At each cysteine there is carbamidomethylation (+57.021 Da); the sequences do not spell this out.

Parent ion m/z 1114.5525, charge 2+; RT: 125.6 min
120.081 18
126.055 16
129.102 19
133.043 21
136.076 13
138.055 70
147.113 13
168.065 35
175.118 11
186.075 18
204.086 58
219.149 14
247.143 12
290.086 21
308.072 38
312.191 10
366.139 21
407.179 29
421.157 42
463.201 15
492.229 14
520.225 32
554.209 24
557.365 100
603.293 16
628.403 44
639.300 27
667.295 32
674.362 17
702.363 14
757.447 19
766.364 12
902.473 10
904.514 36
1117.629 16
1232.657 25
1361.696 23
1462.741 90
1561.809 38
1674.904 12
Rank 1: FVCM[+15.9949]LVTEDNVFEAPTLVK
How sure: near certain, 99%
Other possibilities: none in contention
Chemical formula: C100H158N22O31S2 | Explained intensity: 72% | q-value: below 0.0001 | Source protein: CD166 antigen (Alcam, Q61490) | Species: Mus musculus | Residues whose order the peaks leave open: F1-V2, N10-V11, P15-V18
Annotated peaks:
557.37,y5
1462.74,y13
628.40,y6
421.16,CM[+15.9949]L internal
1561.81,y14
308.07,CM[+15.9949] internal
904.51,y8
520.23,VCM[+15.9949]L internal
667.30,b5
407.18,b3
639.30,a5
1232.66,y11
554.21,b4
1361.70,y12
133.04,Imm-C(cam)
129.10,y1-H2O
757.45,y7
120.08,Imm-F
603.29,b5-CH4SO
1117.63,y10
702.36,b6-CH4SO
219.15,a2
147.11,y1
1674.90,y15
247.14,b2
766.36,b6
312.19,PTL internal
902.47,y16-H2O++

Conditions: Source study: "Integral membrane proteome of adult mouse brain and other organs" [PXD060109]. The sample comes from Mus musculus. Label-free quantitative proteomics of integral membrane fractions from brain and other organs of adult wild-type mice, used to compare the abundance of calcium transport systems (PMCA, NCX, SERCA) across tissues. There is one run per tissue. Proteins were cut into peptides with trypsin.